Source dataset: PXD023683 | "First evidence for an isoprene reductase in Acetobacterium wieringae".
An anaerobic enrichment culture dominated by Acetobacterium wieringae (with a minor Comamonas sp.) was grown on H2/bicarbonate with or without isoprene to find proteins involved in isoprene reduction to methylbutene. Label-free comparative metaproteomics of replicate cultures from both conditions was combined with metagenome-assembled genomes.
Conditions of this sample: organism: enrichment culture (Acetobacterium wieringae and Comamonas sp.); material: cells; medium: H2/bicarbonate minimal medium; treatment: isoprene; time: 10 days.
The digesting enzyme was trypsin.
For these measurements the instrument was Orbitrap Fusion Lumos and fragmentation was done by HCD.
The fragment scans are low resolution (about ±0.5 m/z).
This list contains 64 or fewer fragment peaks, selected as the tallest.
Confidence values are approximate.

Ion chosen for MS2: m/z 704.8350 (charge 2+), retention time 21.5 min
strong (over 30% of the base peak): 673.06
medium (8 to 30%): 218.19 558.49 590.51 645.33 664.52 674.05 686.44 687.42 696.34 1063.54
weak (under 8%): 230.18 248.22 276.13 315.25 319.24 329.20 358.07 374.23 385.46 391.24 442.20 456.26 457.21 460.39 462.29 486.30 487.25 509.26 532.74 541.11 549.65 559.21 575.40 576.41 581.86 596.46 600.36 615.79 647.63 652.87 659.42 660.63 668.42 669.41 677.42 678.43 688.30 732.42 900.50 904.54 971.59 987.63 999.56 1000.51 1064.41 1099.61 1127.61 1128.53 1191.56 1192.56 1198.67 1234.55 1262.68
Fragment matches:
- 218.19: y2
- 230.18: b2
- 329.20: y3-NH3
- 487.25: b4-H2O
- 509.26: y4
- 559.21: b5-NH3
- 590.51: y10^2+
- 659.42: y6-H2O
- 677.42: y6
- 678.43: y6 isotope
- 732.42: b6
- 900.50: b8
- 904.54: y8
- 1063.54: b9
- 1064.41: b9 isotope
- 1191.56: b10
- 1192.56: b10 isotope
- 1262.68: b11
Suggested sequence: NDQM[Oxidation]ARPAYQAK
ID confidence: almost certain
Matched intensity: 24% | Backbone bonds with an ion: 7 of 11 | Precursor neutral mass: 1407.655 Da